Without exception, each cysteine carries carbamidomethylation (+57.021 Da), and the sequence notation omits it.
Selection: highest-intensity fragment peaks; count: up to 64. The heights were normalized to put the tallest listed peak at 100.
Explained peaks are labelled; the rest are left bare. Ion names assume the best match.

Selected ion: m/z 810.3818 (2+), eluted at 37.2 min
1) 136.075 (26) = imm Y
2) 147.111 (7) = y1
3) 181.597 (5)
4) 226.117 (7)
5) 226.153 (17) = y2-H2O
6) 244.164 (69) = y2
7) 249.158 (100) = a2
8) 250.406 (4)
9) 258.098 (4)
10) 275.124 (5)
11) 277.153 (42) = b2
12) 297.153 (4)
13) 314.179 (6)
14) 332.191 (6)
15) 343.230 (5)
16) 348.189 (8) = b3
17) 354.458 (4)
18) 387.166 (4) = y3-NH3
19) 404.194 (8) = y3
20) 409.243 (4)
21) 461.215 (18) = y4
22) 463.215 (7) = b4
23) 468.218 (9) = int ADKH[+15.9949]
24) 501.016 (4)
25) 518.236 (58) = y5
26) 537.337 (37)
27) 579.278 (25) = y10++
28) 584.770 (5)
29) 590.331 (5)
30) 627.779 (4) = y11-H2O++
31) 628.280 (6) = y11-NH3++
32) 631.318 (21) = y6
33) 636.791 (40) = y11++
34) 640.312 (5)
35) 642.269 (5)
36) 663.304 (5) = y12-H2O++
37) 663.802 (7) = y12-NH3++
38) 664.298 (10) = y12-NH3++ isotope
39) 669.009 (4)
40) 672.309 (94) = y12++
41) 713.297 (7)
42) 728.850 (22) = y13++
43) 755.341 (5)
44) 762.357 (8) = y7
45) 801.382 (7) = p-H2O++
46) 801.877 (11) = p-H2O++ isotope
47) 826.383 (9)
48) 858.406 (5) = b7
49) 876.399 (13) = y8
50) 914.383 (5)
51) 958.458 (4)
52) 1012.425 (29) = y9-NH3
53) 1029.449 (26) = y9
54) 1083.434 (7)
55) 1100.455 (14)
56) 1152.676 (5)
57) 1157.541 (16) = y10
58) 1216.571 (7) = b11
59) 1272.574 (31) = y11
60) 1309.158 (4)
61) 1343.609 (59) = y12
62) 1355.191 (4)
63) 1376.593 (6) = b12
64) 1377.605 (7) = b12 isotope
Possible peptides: {"YIADKH[+15.9949]NMLGGCPK": 0.80, "YIADKHNM[+15.9949]LGGCPK": 0.15}
Too few site-determining ions to place the modification firmly.
Protein: Glutathione S-transferase class-mu 26 kDa isozyme (P08515); Organism: Schistosoma japonicum; Precursor neutral mass: 1618.749 Da

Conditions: Sample species: Mus musculus. The peptides come from proteins digested with trypsin. Instrument: Orbitrap Fusion Lumos; fragmentation: HCD.